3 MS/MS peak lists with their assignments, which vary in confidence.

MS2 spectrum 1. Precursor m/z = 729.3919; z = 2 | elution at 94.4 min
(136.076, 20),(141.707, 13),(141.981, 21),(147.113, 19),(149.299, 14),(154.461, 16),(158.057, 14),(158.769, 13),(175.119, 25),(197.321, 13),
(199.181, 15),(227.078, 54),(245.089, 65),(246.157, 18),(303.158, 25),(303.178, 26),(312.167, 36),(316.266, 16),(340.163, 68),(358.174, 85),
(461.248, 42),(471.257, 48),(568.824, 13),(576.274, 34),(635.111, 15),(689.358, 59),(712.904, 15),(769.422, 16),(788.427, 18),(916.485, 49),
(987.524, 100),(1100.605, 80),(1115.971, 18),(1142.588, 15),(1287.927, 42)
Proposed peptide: [+43.0058]-NSILAQVLDQSAR, 0.90
Elemental formula: C60H104N20O22; Matched intensity: 68%
Fragment ions: {"987.524": "y9+", "358.174": "b3+", "1100.605": "y10+", "340.163": "b3-H2O+", "245.089": "b2+", "689.358": "y6+", "227.078": "b2-H2O+", "916.485": "y8+", "471.257": "b4+", "461.248": "y4+", "576.274": "y5+", "175.119": "y1+", "788.427": "y7+", "246.157": "y2+", "769.422": "b7+", "158.057": "b1+"}

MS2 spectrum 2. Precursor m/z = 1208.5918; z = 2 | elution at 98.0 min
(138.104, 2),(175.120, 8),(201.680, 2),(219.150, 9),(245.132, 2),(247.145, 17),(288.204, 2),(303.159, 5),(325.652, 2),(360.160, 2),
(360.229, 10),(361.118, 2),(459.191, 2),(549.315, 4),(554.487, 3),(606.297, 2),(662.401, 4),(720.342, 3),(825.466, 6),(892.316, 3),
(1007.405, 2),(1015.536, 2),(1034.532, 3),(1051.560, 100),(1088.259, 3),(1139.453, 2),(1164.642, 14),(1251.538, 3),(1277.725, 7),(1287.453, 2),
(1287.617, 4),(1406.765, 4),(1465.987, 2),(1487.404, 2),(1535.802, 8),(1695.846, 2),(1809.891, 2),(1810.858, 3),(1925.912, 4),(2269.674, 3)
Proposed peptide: VFIMDNC[+57.0215]EELIPEYLNFIR selected as M+1, 0.85 or something else, 0.15
Elemental formula: C110H167N25O32S2; Matched intensity: 82%
Fragment ions: {"1051.560": "y8+", "247.145": "b2+", "1164.642": "y9+", "360.229": "b3+", "219.150": "a2+", "1535.802": "y12+", "175.120": "y1+", "1277.725": "y10+", "825.466": "y6+", "662.401": "y5+", "549.315": "y4+", "1406.765": "y11+", "1034.532": "y8-NH3+", "1251.538": "b10+", "720.342": "b6+", "1809.891": "y14+", "606.297": "b5+", "1695.846": "y13+", "360.160": "internal-IMD", "288.204": "y2+", "245.132": "internal-IM", "361.118": "internal-MDN"}

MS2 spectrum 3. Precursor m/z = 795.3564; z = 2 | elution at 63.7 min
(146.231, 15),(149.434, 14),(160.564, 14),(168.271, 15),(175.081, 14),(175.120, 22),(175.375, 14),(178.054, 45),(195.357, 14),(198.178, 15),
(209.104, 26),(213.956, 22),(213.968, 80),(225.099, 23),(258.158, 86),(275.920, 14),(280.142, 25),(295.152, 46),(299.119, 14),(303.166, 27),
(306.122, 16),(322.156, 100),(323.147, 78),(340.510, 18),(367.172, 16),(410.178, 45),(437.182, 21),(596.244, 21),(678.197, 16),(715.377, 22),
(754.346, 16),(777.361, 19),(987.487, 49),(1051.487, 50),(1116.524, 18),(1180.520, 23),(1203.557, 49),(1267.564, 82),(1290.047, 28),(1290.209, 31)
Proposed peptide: [+43.0058]-AAHSEGNTTAGLDM[+15.9949]R, 0.75 or something else, 0.25
Fragment ions: {"322.156": "y2+", "258.158": "y2-CH4SO+", "1267.564": "y12+", "323.147": "b3+", "1051.487": "y10+", "1203.557": "y12-CH4SO+", "987.487": "y10-CH4SO+", "295.152": "a3+", "410.178": "b4+", "1180.520": "y11+", "715.377": "y7-CH4SO+", "175.120": "y1+", "596.244": "b6+", "437.182": "y3+", "1116.524": "y11-CH4SO+"}

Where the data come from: In terms of species, the sample is from Homo sapiens. Sample details: material: cells; treatment: in situ cross-linking with DSS; extract: anti-CCT antibody immunoprecipitation. Protein digestion was performed with trypsin. The mass spectrometer used was Q Exactive HF, with HCD as the fragmentation method.